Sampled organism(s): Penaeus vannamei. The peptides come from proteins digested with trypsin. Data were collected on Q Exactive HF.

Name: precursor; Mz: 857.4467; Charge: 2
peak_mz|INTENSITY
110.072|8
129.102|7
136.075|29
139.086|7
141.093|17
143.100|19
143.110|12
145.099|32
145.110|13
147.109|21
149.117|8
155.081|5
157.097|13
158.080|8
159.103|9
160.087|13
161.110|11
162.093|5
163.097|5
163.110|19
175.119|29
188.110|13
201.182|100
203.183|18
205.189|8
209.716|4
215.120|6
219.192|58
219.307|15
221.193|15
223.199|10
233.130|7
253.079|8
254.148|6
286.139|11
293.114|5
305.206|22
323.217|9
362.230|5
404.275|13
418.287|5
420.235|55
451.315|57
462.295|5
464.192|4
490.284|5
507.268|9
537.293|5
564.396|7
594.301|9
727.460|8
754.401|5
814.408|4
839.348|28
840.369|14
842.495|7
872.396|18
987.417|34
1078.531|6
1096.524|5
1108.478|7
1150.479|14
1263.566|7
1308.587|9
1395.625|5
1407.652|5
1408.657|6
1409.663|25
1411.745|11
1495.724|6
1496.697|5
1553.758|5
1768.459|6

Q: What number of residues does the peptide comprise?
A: 9 residues long.

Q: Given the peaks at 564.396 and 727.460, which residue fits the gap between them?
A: Gap 163.064: tyrosine (Y), residue mass 163.063.

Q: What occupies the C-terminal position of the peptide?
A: Lysine (K).

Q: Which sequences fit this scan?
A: (itraq8)-DSSYDDYLK(itraq8) (99%)

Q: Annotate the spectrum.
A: 136.08 = imm. Y; 420.24 = b_1; 451.32 = y_1; 507.27 = b_2; 564.40 = y_2; 594.30 = b_3; 727.46 = y_3; 842.50 = y_4; 872.40 = b_5; 987.42 = b_6; 1150.48 = b_7; 1263.57 = b_8

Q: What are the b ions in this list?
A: b1, b2, b3, b5, b6, b7 and b8.

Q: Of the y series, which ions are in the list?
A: y1, y2, y3 and y4.